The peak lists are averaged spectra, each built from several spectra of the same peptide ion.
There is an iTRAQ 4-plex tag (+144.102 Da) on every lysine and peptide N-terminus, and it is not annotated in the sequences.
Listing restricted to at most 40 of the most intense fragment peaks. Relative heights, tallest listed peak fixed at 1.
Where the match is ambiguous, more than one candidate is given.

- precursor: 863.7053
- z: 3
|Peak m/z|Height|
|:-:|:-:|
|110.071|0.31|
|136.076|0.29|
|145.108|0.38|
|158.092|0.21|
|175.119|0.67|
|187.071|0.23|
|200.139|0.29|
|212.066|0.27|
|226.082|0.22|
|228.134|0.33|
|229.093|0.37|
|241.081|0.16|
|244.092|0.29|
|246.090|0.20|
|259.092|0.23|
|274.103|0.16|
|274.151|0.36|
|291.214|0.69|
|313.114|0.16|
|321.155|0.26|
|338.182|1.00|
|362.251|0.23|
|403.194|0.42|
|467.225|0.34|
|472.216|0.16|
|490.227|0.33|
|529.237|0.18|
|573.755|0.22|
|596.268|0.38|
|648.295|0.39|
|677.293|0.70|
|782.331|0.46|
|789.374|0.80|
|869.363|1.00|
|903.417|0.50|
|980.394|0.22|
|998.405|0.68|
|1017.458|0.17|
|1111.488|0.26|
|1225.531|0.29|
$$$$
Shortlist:
* EESGEINNESMNLESGEEEYR	0.99
Mods: only the fixed ones | Molecular formula: C101[13C]3H161N28[15N]O46S | Calculated mass: 2588.0942 Da | Bond coverage: 15 of 20
What each peak is: [(175.119, "y1"), (338.182, "y2"), (467.225, "y3"), (596.268, "y4"), (782.331, "y6"), (869.363, "y7"), (998.405, "y8"), (1111.488, "y9"), (1225.531, "y10"), (274.151, "b1"), (403.194, "b2"), (490.227, "b3"), (789.374, "b6"), (903.417, "b7"), (1017.458, "b8"), (158.092, "y1-17"), (321.155, "y2-17"), (980.394, "y8-18"), (472.216, "b3-18"), (529.237, "b4-18"), (187.071, "internal-GE"), (200.139, "internal-IN-28"), (226.082, "internal-NE-18"), (228.134, "internal-IN"), (229.093, "internal-NN"), (241.081, "internal-EE-18"), (244.092, "internal-NE"), (246.090, "internal-MN"), (259.092, "internal-EE"), (274.103, "internal-ESG"), (136.076, "imm(Y)"), (145.108, "intact tag")]

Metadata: Derived from Plasmodium falciparum. Fragmentation used: HCD.